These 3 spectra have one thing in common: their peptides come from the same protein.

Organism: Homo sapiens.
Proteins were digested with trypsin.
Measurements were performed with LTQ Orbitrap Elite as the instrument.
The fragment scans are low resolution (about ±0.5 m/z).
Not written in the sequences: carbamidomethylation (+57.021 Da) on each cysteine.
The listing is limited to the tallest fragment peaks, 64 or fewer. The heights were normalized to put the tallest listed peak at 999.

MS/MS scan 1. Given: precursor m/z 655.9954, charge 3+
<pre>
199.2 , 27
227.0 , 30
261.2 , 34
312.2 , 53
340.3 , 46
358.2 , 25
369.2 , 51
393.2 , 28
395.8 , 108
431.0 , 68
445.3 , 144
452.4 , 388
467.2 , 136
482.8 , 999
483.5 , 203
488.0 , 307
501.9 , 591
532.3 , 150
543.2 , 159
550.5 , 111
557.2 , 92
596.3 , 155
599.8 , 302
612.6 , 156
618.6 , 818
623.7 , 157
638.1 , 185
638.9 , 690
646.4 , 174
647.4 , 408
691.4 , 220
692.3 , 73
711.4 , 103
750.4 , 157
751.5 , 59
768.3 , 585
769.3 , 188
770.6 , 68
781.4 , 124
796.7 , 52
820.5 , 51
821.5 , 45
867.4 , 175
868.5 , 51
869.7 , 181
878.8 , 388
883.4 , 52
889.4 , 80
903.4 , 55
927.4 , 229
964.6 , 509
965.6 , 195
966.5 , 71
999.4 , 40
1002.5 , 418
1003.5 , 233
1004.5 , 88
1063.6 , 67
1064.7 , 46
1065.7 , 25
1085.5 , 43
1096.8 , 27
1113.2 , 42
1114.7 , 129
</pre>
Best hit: LPNQTHPDVPVGDESQAR[Label:13C(6)]
Probability correct: 99%
Peaks accounted for: y4 = 467.2; y5 +E = 596.3; y6 +D = 711.4; y7 +G = 768.3; y8 +V = 867.4; y9 +P = 964.6; y9 2+ = 482.8; y10 +V = 1063.6; y10 2+ = 532.3; y16 2+ = 878.8; y17 2+ +P = 927.4; y17 3+ = 618.6; b6 = 691.4; b8 +PD = 903.4; b8 2+ = 452.4; b9 +V = 1002.5; b9 2+ = 501.9; b10 2+ +P = 550.5; b11 2+ +V = 599.8; b14 2+ or y7-H2O = 750.4; b6 isotope = 692.3; y7 isotope = 769.3; y8 isotope = 868.5; y9 isotope = 965.6; b9 isotope = 1003.5; y10 isotope = 1064.7

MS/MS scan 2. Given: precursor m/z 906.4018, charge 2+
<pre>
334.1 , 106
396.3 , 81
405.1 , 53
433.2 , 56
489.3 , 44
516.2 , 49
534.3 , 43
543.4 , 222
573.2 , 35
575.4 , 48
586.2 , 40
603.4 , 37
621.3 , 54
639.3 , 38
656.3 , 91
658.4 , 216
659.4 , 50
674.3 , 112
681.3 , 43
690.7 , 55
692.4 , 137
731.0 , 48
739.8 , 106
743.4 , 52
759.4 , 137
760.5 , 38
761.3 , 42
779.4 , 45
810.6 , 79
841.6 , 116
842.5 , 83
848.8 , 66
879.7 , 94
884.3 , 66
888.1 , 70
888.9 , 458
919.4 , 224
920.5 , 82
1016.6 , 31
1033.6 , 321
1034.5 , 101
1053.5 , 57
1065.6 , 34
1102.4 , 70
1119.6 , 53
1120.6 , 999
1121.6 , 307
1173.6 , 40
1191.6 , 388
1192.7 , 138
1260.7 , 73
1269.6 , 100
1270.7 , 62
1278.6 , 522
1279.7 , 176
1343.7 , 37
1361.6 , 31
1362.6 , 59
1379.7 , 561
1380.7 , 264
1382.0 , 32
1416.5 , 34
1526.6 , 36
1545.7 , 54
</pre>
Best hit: FGEVTSASNCTDFQSR[Label:13C(6)]
Probability correct: 99%
Peaks accounted for: y3 +QSR[Label:13C(6)] = 396.3; y4 +F = 543.4; y5 +D = 658.4; y6 +T = 759.4; y7 +C = 919.4; y8 +N = 1033.6; y9 +S = 1120.6; y10 +A = 1191.6; y11 +S = 1278.6; y12 +T = 1379.7; y13 2+ +V = 739.8; b3 +FGE = 334.1; b4 +V = 433.2; b5 +T = 534.3; b6 +S = 621.3; b7 +A = 692.4; b8 +S = 779.4; b10 +NC = 1053.5; b12 +TD = 1269.6; b13 +F = 1416.5; y10-H2O = 1173.6; y11-H2O = 1260.7; y12-H2O = 1361.6; y12-NH3 = 1362.6; b5-H2O = 516.2; b6-H2O = 603.4; b7-H2O = 674.3; b8-H2O = 761.3; y5 isotope = 659.4; y6 isotope = 760.5; y7 isotope = 920.5; y8 isotope = 1034.5; y9 isotope = 1121.6; y10 isotope = 1192.7; b12 isotope = 1270.7; y11 isotope = 1279.7; y12 isotope = 1380.7

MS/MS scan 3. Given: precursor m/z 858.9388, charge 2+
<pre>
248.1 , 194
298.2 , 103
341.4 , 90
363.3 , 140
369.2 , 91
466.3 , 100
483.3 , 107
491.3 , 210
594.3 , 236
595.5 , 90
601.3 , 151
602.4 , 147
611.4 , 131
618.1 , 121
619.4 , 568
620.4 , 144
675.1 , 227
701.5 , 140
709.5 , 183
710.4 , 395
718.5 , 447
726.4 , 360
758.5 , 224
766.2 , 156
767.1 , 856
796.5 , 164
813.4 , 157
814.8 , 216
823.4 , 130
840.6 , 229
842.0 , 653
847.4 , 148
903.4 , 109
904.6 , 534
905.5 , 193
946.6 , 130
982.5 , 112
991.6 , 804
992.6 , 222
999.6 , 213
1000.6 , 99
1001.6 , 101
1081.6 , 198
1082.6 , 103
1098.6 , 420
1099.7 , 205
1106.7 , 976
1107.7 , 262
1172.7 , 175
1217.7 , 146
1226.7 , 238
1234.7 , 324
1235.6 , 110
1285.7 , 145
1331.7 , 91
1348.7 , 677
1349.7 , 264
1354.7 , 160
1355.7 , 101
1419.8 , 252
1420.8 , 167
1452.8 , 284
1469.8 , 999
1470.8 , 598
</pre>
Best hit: ALLANQDSGEVQQDPK[Label:2H(4)]
Probability correct: 99%
Peaks accounted for: y2 +PK[Label:2H(4)] = 248.1; y3 +D = 363.3; y4 +Q = 491.3; y5 +Q = 619.4; y6 +V = 718.5; y8 +GE = 904.6; y9 +S = 991.6; y10 +D = 1106.7; y11 +Q = 1234.7; y11 2+ = 618.1; y12 +N = 1348.7; y12 2+ = 675.1; y13 +A = 1419.8; y13 2+ = 710.4; y14 2+ +L = 767.1; y15 2+ +L = 823.4; b3 +ALL = 298.2; b4 +A = 369.2; b5 +N = 483.3; b6 +Q = 611.4; b7 +D = 726.4; b8 +S = 813.4; b10 +GE = 999.6; b11 +V = 1098.6; b12 +Q = 1226.7; b13 +Q = 1354.7; b14 +D = 1469.8; y12-NH3 = 1331.7; b5-NH3 = 466.3; b6-NH3 = 594.3; b7-NH3 = 709.5; b8-NH3 = 796.5; b10-NH3 = 982.5; b11-NH3 = 1081.6; b14-NH3 = 1452.8; a4 = 341.4; y6-NH3 or y13-H2O 2+ = 701.5; b6-NH3 isotope = 595.5; y5 isotope = 620.4; y8 isotope = 905.5; y9 isotope = 992.6; b10 isotope = 1000.6; b11-NH3 isotope = 1082.6; b11 isotope = 1099.7; y10 isotope = 1107.7; y11 isotope = 1235.6; y12 isotope = 1349.7; b13 isotope = 1355.7; y13 isotope = 1420.8; b14 isotope = 1470.8

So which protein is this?
Serine--tRNA ligase, mitochondrial (SARS2, Q9NP81).

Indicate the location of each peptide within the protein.
ALLANQDSGEVQQDPK (119-134), LPNQTHPDVPVGDESQAR (170-187), FGEVTSASNCTDFQSR (416-431).

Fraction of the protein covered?
Coverage = 50/518 residues = 10%.